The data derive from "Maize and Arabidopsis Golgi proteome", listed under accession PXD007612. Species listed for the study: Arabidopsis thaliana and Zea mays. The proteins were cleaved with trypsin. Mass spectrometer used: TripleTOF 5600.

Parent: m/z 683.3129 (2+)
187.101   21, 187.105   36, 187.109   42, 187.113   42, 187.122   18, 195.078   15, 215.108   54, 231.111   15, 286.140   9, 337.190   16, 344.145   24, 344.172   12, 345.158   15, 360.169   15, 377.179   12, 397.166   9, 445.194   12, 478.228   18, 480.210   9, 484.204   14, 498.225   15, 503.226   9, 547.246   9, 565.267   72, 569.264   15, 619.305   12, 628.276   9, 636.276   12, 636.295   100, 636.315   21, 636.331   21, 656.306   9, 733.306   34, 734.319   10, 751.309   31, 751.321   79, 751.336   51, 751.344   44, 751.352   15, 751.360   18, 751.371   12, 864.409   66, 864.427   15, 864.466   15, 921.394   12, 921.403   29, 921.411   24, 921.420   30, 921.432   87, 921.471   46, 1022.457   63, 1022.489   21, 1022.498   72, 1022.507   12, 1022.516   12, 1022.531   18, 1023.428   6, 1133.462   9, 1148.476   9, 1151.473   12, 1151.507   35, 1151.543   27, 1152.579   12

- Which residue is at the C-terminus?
  Arginine [R].

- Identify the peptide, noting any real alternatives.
  DVETGLDASTSDR (99%)

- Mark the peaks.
  y3 (377.179), y4 (478.228), y5 (565.267), y6 (636.295), y7 (751.321), y8 (864.409), y9 (921.432), y10 (1022.489), y11 (1151.507), b2 (215.108), b3 (344.145), b4 (445.194), y5-H2O (547.246), y7-H2O (733.306), y10-NH3++ (503.226), b5-H2O (484.204), a2 (187.109), int(GLD) (286.140), y7-H2O iso1 (734.319)

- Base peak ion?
  m/z 636.295 is labelled y6, which refers to the last 6 residues (ASTSDR), charge 1+.